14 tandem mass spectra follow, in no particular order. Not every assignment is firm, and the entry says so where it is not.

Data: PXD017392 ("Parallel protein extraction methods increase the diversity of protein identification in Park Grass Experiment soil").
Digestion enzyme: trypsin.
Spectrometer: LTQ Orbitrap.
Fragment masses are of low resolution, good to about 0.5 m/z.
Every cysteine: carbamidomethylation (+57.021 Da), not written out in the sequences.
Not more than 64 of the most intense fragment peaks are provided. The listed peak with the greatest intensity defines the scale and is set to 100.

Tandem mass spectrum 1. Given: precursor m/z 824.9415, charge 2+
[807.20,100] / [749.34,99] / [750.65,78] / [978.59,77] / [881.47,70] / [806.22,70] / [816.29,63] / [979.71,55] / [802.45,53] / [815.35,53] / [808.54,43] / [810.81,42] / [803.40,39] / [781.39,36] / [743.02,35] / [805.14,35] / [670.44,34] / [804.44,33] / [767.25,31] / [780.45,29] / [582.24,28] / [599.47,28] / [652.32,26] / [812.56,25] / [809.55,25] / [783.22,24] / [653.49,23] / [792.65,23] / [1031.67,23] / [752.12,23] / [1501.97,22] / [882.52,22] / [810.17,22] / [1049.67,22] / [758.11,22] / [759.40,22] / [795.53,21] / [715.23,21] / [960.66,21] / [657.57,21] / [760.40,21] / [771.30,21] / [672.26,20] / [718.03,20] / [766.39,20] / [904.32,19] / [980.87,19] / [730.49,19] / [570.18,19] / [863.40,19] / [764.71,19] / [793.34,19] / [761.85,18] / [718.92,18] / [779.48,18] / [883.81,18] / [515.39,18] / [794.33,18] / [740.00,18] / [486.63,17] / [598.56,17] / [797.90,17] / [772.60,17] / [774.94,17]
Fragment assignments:
- y5+, 652.32
- y6+, 749.34
- y9+, 978.59
- y10+, 1049.67
- b6+, 599.47
- b7+, 670.44
- b15+, 1501.97
- y7-H2O+, 802.45
- y10-H2O+, 1031.67
- b10-H2O+, 881.47
- parent-H2O++, 815.35
- parent-NH3++, 816.29
- b10-H2O+ isotope, 882.52
- y9+ isotope, 979.71
Match: GTVLEVAGTAPYGWVK selected as M+1 [likely]
Precursor neutral mass: 1647.868 Da (M+1 peak)

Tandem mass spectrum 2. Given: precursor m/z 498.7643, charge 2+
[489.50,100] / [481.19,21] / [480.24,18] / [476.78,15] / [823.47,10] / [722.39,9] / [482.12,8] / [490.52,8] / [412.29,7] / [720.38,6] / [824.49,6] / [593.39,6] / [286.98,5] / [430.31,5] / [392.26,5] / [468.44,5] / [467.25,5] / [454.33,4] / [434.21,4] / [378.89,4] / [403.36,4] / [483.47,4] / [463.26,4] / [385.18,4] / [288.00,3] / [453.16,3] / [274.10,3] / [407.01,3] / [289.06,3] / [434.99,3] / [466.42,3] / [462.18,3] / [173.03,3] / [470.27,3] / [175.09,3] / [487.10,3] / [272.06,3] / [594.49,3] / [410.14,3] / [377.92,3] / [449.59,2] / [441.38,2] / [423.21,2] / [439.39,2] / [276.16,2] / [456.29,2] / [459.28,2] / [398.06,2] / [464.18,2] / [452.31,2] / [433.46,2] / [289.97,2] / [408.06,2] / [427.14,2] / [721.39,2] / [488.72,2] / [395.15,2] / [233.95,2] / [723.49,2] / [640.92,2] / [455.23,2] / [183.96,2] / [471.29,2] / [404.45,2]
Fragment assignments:
- y1+, 175.09
- y4+, 430.31
- y5+, 593.39
- y7+, 823.47
- b2+, 173.03
- b4-H2O+, 385.18
- y6+ or b7+, 722.39
- parent-H2O++, 489.50
- y5+ isotope, 594.49
- y7+ isotope, 824.49
Match: TATEYGVVR selected as M+1 [confident]
Modified residues: none
Monoisotopic mass: 994.5084 Da
Matched intensity: 41%
Precursor neutral mass: 995.514 Da (M+1 peak)

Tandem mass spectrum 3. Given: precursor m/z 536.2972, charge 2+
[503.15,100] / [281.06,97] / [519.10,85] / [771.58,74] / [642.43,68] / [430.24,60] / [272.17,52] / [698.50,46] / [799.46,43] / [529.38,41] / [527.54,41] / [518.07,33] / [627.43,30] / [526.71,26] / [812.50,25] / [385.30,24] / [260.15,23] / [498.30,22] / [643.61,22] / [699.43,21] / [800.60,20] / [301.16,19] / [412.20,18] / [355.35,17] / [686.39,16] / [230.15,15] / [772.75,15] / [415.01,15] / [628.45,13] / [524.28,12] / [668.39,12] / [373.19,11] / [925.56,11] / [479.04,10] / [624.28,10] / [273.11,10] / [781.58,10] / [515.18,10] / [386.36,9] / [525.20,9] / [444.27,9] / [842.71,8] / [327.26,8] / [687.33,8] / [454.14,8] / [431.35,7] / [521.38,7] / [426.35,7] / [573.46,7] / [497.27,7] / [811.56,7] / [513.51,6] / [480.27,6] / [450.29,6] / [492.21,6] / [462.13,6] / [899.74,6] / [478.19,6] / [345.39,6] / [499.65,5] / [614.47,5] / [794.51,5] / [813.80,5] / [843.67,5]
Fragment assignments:
- y2+, 272.17
- y3+, 385.30
- y4+, 498.30
- y5+, 627.43
- y6+, 698.50
- y7+, 811.56
- b3+, 260.15
- b4+, 373.19
- b5+, 444.27
- b7+, 686.39
- b8+, 799.46
- y7-NH3+, 794.51
- b5-H2O+, 426.35
- b7-H2O+, 668.39
- parent-H2O++, 526.71
- y5+ isotope, 628.45
- b7+ isotope, 687.33
- y6+ isotope, 699.43
- b8+ isotope, 800.60
Match: DGSIAELIPR selected as M+1 [confident]
Modified residues: none
Monoisotopic mass: 1069.5768 Da
Matched intensity: 29%
Precursor neutral mass: 1070.580 Da (M+1 peak)

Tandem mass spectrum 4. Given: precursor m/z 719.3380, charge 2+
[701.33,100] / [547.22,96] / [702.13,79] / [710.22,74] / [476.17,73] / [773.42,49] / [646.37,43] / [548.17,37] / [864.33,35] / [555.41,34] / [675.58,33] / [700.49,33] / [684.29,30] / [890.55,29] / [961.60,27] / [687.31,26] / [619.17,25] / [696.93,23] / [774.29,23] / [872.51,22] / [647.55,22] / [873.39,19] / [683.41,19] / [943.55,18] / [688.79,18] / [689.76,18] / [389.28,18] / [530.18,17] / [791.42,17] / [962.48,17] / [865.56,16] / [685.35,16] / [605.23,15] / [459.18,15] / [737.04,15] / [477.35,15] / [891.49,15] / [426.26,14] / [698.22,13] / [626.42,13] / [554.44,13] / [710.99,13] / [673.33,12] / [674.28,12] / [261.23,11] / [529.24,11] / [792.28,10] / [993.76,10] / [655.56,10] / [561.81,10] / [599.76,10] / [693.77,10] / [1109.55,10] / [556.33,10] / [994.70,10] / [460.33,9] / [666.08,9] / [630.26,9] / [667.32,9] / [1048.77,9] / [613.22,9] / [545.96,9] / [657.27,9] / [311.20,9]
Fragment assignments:
- y2+, 261.23
- y3+, 389.28
- y4+, 476.17
- y5+, 547.22
- y6+, 646.37
- y8+, 864.33
- b7+, 791.42
- b8+, 890.55
- b9+, 961.60
- y4-NH3+, 459.18
- y5-H2O+, 529.24
- y5-NH3+, 530.18
- b3-H2O+, 311.20
- b4-H2O+, 426.26
- parent-H2O++, 710.22
- y4+ isotope, 477.35
- y5+ isotope, 548.17
- y6+ isotope, 647.55
- b7+ isotope, 792.28
- b8+ isotope, 891.49
- b9+ isotope, 962.48
Match: EAQDEFAVASQNK selected as M+1 [confident]
Modified residues: none
Monoisotopic mass: 1435.6579 Da
Matched intensity: 41%
Precursor neutral mass: 1436.661 Da (M+1 peak)

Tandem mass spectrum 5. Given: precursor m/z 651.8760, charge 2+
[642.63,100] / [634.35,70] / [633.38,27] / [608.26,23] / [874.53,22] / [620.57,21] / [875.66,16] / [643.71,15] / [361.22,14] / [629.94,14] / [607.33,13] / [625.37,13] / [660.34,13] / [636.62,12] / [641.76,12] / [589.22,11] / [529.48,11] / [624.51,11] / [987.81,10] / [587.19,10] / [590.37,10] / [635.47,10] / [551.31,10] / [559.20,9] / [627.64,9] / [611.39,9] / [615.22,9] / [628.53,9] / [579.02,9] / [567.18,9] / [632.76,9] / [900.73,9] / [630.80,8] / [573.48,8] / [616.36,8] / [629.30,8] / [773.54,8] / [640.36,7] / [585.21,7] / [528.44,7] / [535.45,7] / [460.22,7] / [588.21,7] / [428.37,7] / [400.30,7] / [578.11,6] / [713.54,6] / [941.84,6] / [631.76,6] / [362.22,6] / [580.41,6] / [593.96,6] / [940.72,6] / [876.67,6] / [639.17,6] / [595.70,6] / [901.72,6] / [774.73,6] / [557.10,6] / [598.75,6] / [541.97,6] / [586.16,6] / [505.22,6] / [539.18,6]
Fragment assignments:
- y3+, 361.22
- y4+, 460.22
- y5+, 573.48
- y8+, 874.53
- b5+, 428.37
- parent-H2O++, 642.63
Match: SGVLAGFPLVDVK selected as M+1 [likely] / ITNVTLANLSQK selected as M+1 [unlikely]
Precursor neutral mass: 1301.737 Da (M+1 peak)

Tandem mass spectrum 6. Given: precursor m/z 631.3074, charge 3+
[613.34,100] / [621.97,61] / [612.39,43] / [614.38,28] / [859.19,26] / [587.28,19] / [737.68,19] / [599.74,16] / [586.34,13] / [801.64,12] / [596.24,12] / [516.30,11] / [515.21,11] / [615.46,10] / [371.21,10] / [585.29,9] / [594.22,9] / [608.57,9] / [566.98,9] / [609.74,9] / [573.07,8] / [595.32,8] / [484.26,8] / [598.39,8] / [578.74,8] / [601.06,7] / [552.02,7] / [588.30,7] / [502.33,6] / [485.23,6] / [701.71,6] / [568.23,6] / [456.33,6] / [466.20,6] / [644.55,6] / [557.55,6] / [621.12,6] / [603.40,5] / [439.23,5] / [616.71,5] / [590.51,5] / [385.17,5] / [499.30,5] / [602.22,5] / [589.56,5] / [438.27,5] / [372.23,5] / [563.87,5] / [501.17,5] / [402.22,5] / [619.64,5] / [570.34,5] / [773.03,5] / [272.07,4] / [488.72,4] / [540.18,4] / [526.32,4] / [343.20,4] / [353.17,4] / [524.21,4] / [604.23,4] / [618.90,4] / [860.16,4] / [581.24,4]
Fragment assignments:
- y10++, 594.22
- y13++, 737.68
- y14++, 773.03
- y15++, 801.64
- y16++, 859.19
- y16+++, 573.07
- y3-H2O+, 371.21
- y4-H2O+, 499.30
- y5-H2O+, 598.39
- b7-H2O+, 586.34
Match: SSDGAADTGQKEQVQEIK selected as M+1 [confident]
Modified residues: none
Monoisotopic mass: 1889.8967 Da
Matched intensity: 17%
Precursor neutral mass: 1890.900 Da (M+1 peak)

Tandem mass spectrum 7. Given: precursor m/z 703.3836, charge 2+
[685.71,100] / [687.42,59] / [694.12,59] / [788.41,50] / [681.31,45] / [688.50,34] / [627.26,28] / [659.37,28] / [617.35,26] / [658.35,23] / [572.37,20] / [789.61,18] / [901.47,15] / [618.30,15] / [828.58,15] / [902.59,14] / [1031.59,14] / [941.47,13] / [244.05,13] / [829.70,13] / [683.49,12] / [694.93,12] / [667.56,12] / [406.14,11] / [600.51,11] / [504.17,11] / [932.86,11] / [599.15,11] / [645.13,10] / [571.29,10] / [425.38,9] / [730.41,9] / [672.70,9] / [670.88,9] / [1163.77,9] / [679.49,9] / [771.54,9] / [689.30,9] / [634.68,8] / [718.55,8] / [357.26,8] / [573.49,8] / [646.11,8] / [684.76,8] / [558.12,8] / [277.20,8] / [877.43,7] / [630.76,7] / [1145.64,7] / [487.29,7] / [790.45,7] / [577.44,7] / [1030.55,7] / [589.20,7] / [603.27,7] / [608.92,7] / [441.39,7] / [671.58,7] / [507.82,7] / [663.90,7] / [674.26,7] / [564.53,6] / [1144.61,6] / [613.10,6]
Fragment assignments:
- y3+, 406.14
- y6+, 687.42
- y7+, 788.41
- y8+, 901.47
- y9+, 1030.55
- y10+, 1144.61
- b4+, 504.17
- b5+, 617.35
- y5-H2O+, 572.37
- b3-H2O+, 357.26
- b4-NH3+, 487.29
- parent-H2O++, 694.12
- y5-H2O+ isotope, 573.49
- y6+ isotope, 688.50
- y7+ isotope, 789.61
Match: FLNEITPALMQK selected as M+1 [confident]
Modified residues: none
Monoisotopic mass: 1403.7483 Da
Matched intensity: 35%
Precursor neutral mass: 1404.753 Da (M+1 peak)

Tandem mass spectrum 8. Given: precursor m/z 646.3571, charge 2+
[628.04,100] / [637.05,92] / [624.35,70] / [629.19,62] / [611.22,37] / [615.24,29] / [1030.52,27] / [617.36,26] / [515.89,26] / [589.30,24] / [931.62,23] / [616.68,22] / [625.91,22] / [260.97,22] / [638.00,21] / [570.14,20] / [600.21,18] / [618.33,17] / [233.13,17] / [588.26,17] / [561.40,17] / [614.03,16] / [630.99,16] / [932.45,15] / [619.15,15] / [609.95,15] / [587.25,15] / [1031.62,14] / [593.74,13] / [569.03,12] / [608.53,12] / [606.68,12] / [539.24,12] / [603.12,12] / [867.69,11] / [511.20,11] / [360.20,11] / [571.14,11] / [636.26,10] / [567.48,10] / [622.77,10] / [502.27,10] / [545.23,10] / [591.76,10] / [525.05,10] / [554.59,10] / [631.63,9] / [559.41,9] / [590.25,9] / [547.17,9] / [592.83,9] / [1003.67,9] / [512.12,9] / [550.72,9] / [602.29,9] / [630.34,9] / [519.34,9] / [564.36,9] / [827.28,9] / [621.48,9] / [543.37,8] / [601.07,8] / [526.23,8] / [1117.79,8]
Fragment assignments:
- y5+, 617.36
- y8+, 931.62
- y9+, 1030.52
- y9++, 515.89
- y10++, 589.30
- b2+, 260.97
- b3+, 360.20
- b5+, 561.40
- b9+, 1003.67
- b5-H2O+, 543.37
- a2+, 233.13
- parent-H2O++, 637.05
- y9+ isotope, 1031.62
Match: IFVSNIEEAIR selected as M+1 [confident]
Modified residues: none
Monoisotopic mass: 1289.6980 Da
Matched intensity: 27%
Precursor neutral mass: 1290.700 Da (M+1 peak)

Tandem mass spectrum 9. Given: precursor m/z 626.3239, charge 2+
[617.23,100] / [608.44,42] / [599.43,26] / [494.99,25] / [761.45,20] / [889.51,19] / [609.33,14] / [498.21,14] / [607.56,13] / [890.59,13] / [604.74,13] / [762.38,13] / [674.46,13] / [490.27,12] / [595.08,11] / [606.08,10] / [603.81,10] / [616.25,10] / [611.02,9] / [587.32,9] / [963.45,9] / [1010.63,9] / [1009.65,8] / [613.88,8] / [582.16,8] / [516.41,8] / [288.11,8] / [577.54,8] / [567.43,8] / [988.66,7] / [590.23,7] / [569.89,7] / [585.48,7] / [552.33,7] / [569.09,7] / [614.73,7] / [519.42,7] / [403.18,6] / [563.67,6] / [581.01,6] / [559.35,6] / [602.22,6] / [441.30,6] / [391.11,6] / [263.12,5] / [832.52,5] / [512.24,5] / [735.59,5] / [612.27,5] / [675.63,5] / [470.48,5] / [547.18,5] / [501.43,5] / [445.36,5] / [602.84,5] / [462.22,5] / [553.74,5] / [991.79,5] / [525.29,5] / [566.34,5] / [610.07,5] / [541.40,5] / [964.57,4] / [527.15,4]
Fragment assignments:
- y2+, 288.11
- y3+, 403.18
- y4+, 516.41
- y5+, 587.32
- y6+, 674.46
- y7+, 761.45
- y8+, 832.52
- y9+, 889.51
- y9++, 445.36
- y10+, 988.66
- y10++, 494.99
- y11++, 552.33
- b2+, 263.12
- b5+, 490.27
- b10+, 963.45
- b6-H2O+, 559.35
- a5+, 462.22
- parent-H2O++, 617.23
- y6+ isotope, 675.63
- y7+ isotope, 762.38
- y9+ isotope, 890.59
- b10+ isotope, 964.57
Match: FDVGASSALDLR selected as M+1 [confident]
Modified residues: none
Monoisotopic mass: 1249.6303 Da
Matched intensity: 46%
Precursor neutral mass: 1250.633 Da (M+1 peak)

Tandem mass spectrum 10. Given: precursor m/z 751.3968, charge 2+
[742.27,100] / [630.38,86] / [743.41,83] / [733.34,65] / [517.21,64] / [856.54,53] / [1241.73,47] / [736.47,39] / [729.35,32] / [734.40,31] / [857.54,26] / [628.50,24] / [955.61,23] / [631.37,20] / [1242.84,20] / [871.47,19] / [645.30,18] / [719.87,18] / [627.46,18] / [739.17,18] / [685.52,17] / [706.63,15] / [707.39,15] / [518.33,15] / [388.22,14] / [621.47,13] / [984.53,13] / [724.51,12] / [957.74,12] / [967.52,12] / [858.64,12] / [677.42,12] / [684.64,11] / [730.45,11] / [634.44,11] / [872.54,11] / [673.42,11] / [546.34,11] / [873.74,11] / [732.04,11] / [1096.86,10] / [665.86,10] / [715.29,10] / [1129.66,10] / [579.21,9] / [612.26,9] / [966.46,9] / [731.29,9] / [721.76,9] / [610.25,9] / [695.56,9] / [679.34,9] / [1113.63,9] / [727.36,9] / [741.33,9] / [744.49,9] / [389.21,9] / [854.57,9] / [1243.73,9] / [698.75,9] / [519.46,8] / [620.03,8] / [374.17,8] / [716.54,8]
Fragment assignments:
- y3+, 388.22
- y4+, 517.21
- y5+, 630.38
- y6+, 743.41
- y7+, 856.54
- y8+, 955.61
- y11+, 1241.73
- y11++, 621.47
- y12++, 685.52
- b3+, 374.17
- b5+, 546.34
- b6+, 645.30
- b8+, 871.47
- b9+, 984.53
- b10+, 1113.63
- b7-NH3+, 741.33
- b9-H2O+, 966.46
- b9-NH3+, 967.52
- parent-H2O++, 742.27
- y4+ isotope, 518.33
- y5+ isotope, 631.37
- y6+ isotope, 744.49
- y7+ isotope, 857.54
- b8+ isotope, 872.54
- y11+ isotope, 1242.84
Match: MQNGDVLLLENVR selected as M+1 [confident]
Modified residues: none
Monoisotopic mass: 1499.7766 Da
Matched intensity: 56%
Precursor neutral mass: 1500.779 Da (M+1 peak)

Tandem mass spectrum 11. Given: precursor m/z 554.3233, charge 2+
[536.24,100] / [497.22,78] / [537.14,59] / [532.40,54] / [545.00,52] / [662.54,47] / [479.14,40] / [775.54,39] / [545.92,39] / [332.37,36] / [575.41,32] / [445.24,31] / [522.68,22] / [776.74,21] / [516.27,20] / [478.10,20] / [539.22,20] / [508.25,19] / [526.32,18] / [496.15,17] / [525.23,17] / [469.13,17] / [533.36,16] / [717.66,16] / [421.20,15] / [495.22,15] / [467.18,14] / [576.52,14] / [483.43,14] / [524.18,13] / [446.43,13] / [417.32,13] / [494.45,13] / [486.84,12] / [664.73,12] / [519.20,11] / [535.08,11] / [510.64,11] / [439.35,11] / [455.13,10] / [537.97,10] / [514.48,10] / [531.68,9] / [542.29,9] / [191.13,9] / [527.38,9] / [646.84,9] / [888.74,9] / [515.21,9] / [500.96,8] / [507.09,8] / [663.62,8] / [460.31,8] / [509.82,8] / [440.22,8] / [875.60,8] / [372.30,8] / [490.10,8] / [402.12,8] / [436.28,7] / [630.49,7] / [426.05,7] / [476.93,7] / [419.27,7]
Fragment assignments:
- y5+, 575.41
- y6+, 662.54
- y7+, 775.54
- y8+, 888.74
- b3+, 332.37
- b4+, 445.24
- b5+, 532.40
- b8+, 875.60
- y4-H2O+, 460.31
- b5-H2O+, 514.48
- a2+, 191.13
- a4+, 417.32
- parent-H2O++, 545.00
- b5+ isotope, 533.36
- y5+ isotope, 576.52
- y6+ isotope, 663.62
- y7+ isotope, 776.74
Match: AFLISPFVGR selected as M+1 [confident]
Modified residues: none
Monoisotopic mass: 1105.6284 Da
Matched intensity: 33%
Precursor neutral mass: 1106.632 Da (M+1 peak)

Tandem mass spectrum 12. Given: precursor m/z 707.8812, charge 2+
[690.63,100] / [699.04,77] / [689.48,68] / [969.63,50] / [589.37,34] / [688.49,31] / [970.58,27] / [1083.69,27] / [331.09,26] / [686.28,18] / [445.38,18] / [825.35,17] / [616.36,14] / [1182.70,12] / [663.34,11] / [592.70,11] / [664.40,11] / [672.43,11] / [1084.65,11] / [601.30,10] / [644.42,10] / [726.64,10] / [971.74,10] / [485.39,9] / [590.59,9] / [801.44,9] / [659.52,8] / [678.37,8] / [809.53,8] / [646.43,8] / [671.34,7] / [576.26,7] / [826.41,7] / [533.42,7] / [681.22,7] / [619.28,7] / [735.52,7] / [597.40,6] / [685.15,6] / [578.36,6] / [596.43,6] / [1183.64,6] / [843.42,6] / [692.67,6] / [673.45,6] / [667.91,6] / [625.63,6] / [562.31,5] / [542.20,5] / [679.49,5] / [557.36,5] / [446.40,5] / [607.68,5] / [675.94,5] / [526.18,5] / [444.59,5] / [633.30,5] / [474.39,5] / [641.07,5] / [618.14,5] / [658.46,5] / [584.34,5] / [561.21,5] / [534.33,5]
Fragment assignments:
- y6+, 589.37
- y7+, 688.49
- y8+, 801.44
- y10+, 969.63
- y10++, 485.39
- y11+, 1083.69
- y12+, 1182.70
- b3+, 331.09
- b4+, 445.38
- b5+, 542.20
- b8+, 825.35
- y7-NH3+, 671.34
- b6-NH3+, 596.43
- b4+ isotope, 446.40
- b8+ isotope, 826.41
- y10+ isotope, 970.58
- y11+ isotope, 1084.65
- y12+ isotope, 1183.64
Match: CAVNPAIVGQSAVK selected as M+1 [confident]
Modified residues: only the fixed ones
Monoisotopic mass: 1412.7446 Da
Matched intensity: 36%
Precursor neutral mass: 1413.748 Da (M+1 peak)

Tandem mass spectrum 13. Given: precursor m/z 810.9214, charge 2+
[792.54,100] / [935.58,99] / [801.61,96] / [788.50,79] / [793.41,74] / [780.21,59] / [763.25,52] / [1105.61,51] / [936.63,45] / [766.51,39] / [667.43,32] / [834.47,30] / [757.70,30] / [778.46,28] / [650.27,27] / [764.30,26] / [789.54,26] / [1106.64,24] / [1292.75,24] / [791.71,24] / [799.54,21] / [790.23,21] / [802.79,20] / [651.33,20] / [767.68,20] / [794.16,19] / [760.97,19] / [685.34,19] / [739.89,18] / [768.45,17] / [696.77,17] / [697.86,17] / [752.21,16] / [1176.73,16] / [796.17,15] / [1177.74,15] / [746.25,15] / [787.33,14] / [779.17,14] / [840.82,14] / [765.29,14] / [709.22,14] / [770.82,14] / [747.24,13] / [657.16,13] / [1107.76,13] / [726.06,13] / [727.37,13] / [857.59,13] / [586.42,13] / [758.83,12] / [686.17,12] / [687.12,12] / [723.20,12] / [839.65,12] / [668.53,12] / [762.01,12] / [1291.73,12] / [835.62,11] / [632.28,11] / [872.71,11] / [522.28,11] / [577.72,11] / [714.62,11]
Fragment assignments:
- y4+, 522.28
- y5+, 650.27
- y6+, 763.25
- y7+, 834.47
- y8+, 935.58
- y10+, 1105.61
- y11+, 1176.73
- y12+, 1291.73
- y15++, 760.97
- b8+, 685.34
- b10+, 857.59
- y5-H2O+, 632.28
- b8-H2O+, 667.43
- parent-H2O++, 801.61
- b8-H2O+ isotope, 668.53
- y6+ isotope, 764.30
- y7+ isotope, 835.62
- y8+ isotope, 936.63
- y10+ isotope, 1106.64
Match: VAGTDAGITALQM[Oxidation]DIK selected as M+1 [probable]
Modified residues: oxidation on M13
Monoisotopic mass: 1618.8236 Da
Matched intensity: 38%
Precursor neutral mass: 1619.828 Da (M+1 peak)

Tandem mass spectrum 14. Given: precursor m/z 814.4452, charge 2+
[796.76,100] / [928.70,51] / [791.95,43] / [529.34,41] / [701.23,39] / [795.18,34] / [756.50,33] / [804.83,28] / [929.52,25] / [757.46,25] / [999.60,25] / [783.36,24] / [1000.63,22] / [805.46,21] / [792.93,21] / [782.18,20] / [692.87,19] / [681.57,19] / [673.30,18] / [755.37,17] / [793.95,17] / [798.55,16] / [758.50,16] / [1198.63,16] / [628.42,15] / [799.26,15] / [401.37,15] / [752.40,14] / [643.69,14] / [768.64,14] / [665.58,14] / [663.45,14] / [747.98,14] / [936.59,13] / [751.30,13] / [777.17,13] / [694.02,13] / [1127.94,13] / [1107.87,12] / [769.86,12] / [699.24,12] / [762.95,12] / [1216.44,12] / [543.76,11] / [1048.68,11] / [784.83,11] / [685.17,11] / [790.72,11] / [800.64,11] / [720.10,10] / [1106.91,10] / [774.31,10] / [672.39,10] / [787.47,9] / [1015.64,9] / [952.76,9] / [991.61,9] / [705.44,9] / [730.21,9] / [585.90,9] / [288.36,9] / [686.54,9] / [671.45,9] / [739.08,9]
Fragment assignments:
- y2+, 288.36
- y3+, 401.37
- y5+, 529.34
- y9+, 928.70
- y10+, 999.60
- y12+, 1198.63
- y14++, 701.23
- b6+, 628.42
- b7+, 699.24
- a7+, 671.45
- y7+ or b8+, 756.50
- parent-H2O++, 804.83
- y9+ isotope, 929.52
Match: LLDSAQAGDNIGALLR selected as M+1 [confident]
Modified residues: none
Monoisotopic mass: 1625.8737 Da
Matched intensity: 28%
Precursor neutral mass: 1626.876 Da (M+1 peak)